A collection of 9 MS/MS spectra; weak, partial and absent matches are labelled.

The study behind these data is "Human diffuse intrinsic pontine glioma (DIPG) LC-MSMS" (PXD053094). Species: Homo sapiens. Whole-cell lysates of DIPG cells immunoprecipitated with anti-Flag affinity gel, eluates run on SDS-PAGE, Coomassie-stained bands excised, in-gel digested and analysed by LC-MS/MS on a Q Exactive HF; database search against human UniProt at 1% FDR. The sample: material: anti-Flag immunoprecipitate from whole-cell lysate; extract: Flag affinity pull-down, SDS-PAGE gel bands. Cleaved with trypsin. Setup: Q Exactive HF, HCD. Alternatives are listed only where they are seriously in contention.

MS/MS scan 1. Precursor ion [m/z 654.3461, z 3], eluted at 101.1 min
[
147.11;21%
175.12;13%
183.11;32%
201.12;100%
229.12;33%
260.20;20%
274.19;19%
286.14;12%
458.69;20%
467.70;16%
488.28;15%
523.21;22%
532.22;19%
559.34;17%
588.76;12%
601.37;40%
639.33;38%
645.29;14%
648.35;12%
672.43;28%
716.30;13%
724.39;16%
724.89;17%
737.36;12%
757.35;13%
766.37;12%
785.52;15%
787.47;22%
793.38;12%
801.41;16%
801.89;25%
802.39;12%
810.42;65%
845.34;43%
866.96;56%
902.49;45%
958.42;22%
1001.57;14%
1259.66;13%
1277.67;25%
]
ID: EVLGDAVPDEILIEAVLK + a calcium ion in place of two protons (+37.947 Da) (site open) 0.90
Identified fragments:
147.11  y1
201.12  a2
229.12  b2
260.20  y2
286.14  int LGD
559.34  y5
639.33  y11(2+)
648.35  parent-18(3+)
672.43  y6
724.39  y13(2+)
724.89  y13(2+) isotope
785.52  y7
801.41  y15-18(2+)
801.89  y15-17(2+)
810.42  y15(2+)
866.96  y16(2+)
1259.66  y11-18
1277.67  y11

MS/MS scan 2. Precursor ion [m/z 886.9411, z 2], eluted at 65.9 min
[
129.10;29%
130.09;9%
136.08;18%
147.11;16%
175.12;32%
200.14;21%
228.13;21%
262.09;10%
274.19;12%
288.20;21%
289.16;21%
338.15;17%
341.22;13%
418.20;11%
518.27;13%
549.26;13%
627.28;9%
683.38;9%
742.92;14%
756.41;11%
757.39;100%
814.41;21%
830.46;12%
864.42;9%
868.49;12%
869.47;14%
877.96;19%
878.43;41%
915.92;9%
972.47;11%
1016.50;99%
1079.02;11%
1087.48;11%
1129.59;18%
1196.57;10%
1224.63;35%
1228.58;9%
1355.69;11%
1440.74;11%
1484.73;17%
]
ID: [Carbamyl]-MAFRPGVVDLPEENR 0.30
Identified fragments:
175.12  y1
289.16  y2
418.20  y3
549.26  b4
627.28  y5-17
757.39  y6
878.43  parent-17(2+)
1016.50  b9
1129.59  b10
1224.63  y11
1355.69  b12
1484.73  b13

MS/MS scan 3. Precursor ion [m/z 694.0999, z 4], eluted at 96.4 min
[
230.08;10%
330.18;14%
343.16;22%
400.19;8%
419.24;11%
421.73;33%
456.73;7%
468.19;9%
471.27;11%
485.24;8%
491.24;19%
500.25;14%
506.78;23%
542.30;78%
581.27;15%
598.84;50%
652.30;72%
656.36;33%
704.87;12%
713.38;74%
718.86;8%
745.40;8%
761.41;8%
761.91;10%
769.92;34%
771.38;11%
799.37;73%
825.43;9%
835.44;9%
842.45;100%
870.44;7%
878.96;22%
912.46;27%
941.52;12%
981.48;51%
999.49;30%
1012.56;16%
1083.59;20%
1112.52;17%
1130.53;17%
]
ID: HSQDLAFLSMLNDIAAVPATAMPFRG 0.90
Identified fragments:
343.16  int LND
400.19  b7(2+)
456.73  b8(2+)
468.19  b4
491.24  b9-18(2+)
500.25  b9(2+)
581.27  b5
652.30  b6
771.38  a7
799.37  b7
912.46  b8
981.48  b9-18
999.49  b9
1112.52  b10-18
1130.53  b10

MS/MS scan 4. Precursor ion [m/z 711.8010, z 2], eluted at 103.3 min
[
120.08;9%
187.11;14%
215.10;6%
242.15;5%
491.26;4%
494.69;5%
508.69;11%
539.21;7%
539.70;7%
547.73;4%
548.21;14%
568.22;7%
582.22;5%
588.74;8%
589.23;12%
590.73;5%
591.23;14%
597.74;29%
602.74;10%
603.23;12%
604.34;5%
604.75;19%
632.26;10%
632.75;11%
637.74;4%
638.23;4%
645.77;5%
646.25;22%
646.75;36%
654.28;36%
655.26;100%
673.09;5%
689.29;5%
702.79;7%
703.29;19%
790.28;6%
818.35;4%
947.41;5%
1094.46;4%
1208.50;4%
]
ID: DVNFEFPEFQL with a calcium ion in place of two protons (+37.947 Da) (unlocalised) 0.40
Identified fragments:
120.08  F immonium
187.11  a2
215.10  b2
242.15  y2-18
702.79  parent-18(2+)
703.29  parent-17(2+)
790.28  b6
1094.46  y8
1208.50  y9

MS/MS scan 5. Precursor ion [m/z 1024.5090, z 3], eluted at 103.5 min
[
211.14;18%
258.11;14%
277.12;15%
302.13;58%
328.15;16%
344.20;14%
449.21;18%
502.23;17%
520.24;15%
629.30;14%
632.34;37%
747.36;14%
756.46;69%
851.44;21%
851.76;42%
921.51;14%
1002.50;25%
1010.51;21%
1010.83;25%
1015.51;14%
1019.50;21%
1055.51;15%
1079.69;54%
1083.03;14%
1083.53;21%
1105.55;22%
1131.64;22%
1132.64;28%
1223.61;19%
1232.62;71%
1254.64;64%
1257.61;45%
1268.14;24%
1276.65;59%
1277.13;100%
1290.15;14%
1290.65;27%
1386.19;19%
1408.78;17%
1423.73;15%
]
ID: unknown

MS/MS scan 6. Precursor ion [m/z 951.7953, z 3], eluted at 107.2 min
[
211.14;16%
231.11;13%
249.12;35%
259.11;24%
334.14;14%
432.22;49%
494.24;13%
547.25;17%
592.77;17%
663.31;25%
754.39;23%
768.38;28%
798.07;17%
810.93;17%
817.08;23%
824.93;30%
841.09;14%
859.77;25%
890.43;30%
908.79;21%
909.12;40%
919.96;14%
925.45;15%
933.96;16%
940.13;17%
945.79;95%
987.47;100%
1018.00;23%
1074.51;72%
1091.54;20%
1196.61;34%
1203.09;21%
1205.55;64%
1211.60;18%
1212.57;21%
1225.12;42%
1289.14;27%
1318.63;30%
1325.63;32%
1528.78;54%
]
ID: none found

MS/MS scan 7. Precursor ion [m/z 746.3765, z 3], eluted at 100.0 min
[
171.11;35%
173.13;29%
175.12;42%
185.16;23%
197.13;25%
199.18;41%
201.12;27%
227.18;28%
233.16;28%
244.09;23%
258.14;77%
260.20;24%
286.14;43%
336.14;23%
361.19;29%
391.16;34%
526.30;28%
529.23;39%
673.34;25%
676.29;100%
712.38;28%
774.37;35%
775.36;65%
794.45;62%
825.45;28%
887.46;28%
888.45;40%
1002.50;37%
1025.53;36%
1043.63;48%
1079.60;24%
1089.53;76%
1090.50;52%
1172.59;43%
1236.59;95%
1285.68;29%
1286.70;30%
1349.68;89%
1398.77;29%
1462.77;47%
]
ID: [Carbamidomethyl]-VEENFVILFSDLTM[Oxidation]HELK 0.75
Identified fragments:
199.18  int IL-28
227.18  int IL
244.09  int EN
258.14  a2
260.20  y2
286.14  b2
361.19  int NFV
391.16  int ENF
526.30  y4
529.23  b4
673.34  y5
676.29  b5
774.37  y6
775.36  b6
887.46  y7
888.45  b7
1002.50  y8
1025.53  y9-64
1089.53  y9
1236.59  y10
1285.68  y11-64
1349.68  y11
1398.77  y12-64
1462.77  y12

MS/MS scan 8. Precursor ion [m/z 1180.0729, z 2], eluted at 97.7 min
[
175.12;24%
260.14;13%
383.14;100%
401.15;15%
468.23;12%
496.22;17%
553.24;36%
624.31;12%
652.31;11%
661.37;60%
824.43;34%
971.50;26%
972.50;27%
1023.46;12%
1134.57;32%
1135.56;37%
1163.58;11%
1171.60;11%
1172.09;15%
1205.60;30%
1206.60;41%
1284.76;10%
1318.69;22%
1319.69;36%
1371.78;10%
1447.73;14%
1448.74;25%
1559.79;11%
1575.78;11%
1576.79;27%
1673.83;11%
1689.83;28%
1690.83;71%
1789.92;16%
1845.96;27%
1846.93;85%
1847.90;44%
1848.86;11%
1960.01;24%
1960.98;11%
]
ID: not identified

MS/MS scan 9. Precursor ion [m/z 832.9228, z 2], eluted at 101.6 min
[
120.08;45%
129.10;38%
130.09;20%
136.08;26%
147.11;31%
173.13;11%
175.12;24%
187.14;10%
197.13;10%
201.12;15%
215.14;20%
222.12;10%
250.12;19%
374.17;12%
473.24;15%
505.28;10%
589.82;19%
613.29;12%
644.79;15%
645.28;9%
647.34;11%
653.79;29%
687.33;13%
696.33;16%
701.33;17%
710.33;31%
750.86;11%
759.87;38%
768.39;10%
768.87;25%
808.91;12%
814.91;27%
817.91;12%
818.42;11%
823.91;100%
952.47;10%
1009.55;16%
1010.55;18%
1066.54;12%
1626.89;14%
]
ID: ELEDLLSPLEELVK, carrying a calcium ion in place of two protons (+37.947 Da) at an undetermined site 0.40
Identified fragments:
129.10  y1-18
130.09  y1-17
147.11  y1
215.14  a2
589.82  y10(2+)
647.34  y11(2+)
768.39  y6
823.91  parent-18(2+)
952.47  y8
1010.55  b9